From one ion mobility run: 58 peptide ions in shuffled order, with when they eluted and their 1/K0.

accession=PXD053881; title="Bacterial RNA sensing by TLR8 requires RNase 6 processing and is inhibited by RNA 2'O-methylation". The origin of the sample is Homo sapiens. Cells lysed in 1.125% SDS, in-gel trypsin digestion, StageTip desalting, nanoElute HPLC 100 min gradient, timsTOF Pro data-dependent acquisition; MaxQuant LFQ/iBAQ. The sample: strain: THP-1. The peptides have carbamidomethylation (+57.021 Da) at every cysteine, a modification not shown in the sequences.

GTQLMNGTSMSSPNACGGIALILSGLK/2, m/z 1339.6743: 89.0 min, 1/K0 1.360
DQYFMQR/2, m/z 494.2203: 27.6 min, 1/K0 0.835
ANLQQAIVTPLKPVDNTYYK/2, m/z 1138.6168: 64.4 min, 1/K0 1.260
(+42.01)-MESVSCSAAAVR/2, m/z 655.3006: 47.4 min, 1/K0 0.962
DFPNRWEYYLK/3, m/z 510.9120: 68.4 min, 1/K0 0.766
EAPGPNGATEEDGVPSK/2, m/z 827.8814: 17.6 min, 1/K0 1.003
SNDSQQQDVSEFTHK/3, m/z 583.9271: 18.0 min, 1/K0 0.839
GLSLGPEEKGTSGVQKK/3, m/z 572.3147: 13.2 min, 1/K0 0.830
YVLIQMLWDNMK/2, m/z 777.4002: 90.8 min, 1/K0 1.046
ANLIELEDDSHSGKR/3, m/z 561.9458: 24.3 min, 1/K0 0.832
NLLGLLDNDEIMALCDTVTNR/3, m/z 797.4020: 92.2 min, 1/K0 1.021
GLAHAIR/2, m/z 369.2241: 6.9 min, 1/K0 0.747
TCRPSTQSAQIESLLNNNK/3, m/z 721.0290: 46.8 min, 1/K0 0.897
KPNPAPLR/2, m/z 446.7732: 6.1 min, 1/K0 0.829
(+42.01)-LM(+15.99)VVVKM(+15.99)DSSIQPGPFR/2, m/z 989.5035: 92.3 min, 1/K0 1.147
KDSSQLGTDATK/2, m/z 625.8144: 5.6 min, 1/K0 0.897
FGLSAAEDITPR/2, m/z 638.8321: 57.4 min, 1/K0 0.977
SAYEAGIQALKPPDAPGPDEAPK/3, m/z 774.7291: 57.0 min, 1/K0 0.897
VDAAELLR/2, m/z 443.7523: 43.5 min, 1/K0 0.805
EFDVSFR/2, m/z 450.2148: 47.7 min, 1/K0 0.758
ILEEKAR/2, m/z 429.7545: 11.9 min, 1/K0 0.774
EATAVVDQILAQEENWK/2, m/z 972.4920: 82.6 min, 1/K0 1.132
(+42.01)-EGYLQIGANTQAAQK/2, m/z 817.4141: 48.2 min, 1/K0 1.095
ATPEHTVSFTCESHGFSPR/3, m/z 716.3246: 32.8 min, 1/K0 0.949
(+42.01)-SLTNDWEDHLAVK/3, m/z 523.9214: 60.4 min, 1/K0 0.794
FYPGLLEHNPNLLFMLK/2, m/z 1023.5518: 86.3 min, 1/K0 1.261
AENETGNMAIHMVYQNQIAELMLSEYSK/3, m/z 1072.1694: 87.2 min, 1/K0 1.065
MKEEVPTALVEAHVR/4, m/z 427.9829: 41.7 min, 1/K0 0.754
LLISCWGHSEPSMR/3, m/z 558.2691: 52.3 min, 1/K0 0.837
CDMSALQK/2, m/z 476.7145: 13.5 min, 1/K0 0.798
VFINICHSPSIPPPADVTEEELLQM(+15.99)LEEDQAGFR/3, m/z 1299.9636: 89.2 min, 1/K0 1.124
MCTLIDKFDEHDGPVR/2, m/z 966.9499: 49.5 min, 1/K0 1.117
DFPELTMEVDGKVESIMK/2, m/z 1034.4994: 79.5 min, 1/K0 1.242
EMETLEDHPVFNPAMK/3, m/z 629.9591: 55.2 min, 1/K0 0.956
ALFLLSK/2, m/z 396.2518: 58.2 min, 1/K0 0.754
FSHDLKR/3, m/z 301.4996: 5.7 min, 1/K0 0.649
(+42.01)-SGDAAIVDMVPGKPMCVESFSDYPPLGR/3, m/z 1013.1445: 85.7 min, 1/K0 1.035
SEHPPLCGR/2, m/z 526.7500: 7.1 min, 1/K0 0.839
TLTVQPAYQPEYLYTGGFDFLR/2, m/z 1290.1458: 88.5 min, 1/K0 1.329
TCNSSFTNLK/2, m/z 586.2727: 19.0 min, 1/K0 0.906
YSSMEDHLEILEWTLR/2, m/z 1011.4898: 83.8 min, 1/K0 1.163
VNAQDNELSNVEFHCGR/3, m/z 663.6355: 37.7 min, 1/K0 0.886
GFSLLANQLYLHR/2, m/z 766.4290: 70.5 min, 1/K0 1.088
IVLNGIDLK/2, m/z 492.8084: 58.5 min, 1/K0 0.845
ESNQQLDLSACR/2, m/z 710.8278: 24.8 min, 1/K0 0.954
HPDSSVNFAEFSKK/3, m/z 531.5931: 27.5 min, 1/K0 0.815
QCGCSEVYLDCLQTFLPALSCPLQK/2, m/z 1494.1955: 91.4 min, 1/K0 1.431
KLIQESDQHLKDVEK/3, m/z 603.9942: 14.4 min, 1/K0 0.862
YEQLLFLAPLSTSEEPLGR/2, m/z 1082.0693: 88.2 min, 1/K0 1.215
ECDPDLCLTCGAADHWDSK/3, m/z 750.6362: 54.0 min, 1/K0 0.971
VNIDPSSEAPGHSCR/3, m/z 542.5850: 18.8 min, 1/K0 0.835
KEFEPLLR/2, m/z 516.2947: 29.4 min, 1/K0 0.854
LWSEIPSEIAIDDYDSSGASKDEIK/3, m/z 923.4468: 75.8 min, 1/K0 0.999
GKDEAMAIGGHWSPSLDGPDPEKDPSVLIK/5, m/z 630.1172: 67.1 min, 1/K0 0.888
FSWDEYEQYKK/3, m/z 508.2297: 48.5 min, 1/K0 0.776
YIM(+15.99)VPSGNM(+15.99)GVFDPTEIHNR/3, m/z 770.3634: 61.8 min, 1/K0 0.909
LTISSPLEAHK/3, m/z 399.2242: 35.7 min, 1/K0 0.737
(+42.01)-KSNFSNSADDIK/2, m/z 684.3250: 15.7 min, 1/K0 0.994